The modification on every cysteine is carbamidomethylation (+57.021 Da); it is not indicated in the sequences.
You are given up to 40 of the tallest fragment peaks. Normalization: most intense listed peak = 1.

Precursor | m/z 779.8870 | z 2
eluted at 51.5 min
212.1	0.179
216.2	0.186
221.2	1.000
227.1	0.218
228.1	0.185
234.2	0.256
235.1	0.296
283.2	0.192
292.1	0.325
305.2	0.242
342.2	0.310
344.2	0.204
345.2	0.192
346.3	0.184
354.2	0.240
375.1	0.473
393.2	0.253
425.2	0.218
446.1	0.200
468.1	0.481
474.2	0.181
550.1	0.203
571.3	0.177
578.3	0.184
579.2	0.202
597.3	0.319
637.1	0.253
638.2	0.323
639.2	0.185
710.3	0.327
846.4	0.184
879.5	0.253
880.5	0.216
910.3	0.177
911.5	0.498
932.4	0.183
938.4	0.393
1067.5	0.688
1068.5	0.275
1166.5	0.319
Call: YGATVEDILEYASK
Reliability: very strong
Mods: none
Chemical formula: C70H107N15O25
Monoisotopic mass: 1557.7563 Da
Error: +2.0 ppm
Explained intensity: 52%
Bond coverage: 10 of 13
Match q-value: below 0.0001
Taxon: Bacillus subtilis
Ions assigned:
216.2,y2-18
221.2,b2
234.2,y2
292.1,b3
305.2,y3
375.1,b4-18
393.2,b4
468.1,y4
474.2,b5-18
579.2,y5-18
597.3,y5
710.3,y6
938.4,y8
1067.5,y9
1068.5,y9+i
1166.5,y10

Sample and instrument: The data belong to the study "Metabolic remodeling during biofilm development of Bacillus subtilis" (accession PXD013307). The sample was sourced from Bacillus subtilis subsp. subtilis NCIB 3610 = ATCC 6051 = DSM 10. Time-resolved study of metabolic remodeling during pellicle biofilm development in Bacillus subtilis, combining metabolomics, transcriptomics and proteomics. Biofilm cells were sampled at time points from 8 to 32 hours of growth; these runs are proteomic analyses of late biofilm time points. Proteolysis: trypsin. Acquired with HCD fragmentation. Fragment m/z values are accurate only to about 0.5.